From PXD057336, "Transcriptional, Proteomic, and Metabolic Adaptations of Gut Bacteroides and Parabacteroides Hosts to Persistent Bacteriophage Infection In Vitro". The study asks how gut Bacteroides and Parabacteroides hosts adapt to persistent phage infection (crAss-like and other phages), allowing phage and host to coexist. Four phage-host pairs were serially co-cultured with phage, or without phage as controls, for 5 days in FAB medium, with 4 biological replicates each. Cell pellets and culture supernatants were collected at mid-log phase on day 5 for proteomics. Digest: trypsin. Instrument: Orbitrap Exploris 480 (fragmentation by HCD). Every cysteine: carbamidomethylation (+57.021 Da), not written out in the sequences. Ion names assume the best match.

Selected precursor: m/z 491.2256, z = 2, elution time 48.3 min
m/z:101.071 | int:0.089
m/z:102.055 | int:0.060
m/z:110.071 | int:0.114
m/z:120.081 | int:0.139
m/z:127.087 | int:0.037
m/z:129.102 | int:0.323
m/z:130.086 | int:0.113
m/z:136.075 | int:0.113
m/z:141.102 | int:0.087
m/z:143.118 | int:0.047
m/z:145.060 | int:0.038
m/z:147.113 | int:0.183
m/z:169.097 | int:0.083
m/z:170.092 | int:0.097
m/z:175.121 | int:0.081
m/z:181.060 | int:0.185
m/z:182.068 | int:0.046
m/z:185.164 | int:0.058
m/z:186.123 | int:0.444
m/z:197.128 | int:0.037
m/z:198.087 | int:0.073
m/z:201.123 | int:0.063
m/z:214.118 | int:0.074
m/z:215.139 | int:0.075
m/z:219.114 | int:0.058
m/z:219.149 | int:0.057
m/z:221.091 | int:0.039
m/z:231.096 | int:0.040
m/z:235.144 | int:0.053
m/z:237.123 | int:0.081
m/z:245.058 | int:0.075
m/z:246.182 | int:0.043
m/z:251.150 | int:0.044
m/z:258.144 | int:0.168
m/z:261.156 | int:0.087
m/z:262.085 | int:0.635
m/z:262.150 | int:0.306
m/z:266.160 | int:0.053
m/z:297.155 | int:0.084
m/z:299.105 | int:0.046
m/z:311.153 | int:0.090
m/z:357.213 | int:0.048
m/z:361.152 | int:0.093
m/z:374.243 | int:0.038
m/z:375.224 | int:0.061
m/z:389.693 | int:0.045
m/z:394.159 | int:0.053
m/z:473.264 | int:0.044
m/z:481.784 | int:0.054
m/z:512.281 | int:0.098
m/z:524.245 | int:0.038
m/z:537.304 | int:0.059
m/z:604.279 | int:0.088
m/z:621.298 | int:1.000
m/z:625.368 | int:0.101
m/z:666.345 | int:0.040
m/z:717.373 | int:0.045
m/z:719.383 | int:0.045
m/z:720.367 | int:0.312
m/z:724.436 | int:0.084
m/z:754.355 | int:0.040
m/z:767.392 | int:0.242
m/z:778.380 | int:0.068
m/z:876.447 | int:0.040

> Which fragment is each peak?
175.121 (y1) | 262.150 (y2) | 524.245 (y4) | 621.298 (y5) | 311.153 (y5^2) | 720.367 (y6) | 262.085 (b2) | 361.152 (b3) | 198.087 (b2-CH4SO) | 245.058 (b2-NH3) | 297.155 (b3-CH4SO) | 120.081 (imm. F)

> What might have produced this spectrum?
NM[+15.9949]VPFDSR
ID confidence: 99%
Lower-ranked matches: none
Probable co-eluting peptide: SGLVIHKLD [z=2] - 145.060 (b2) | 258.144 (b3) | 357.213 (b4) | 375.224 (y3) | 512.281 (y4) | 625.368 (y5) | 724.436 (y6)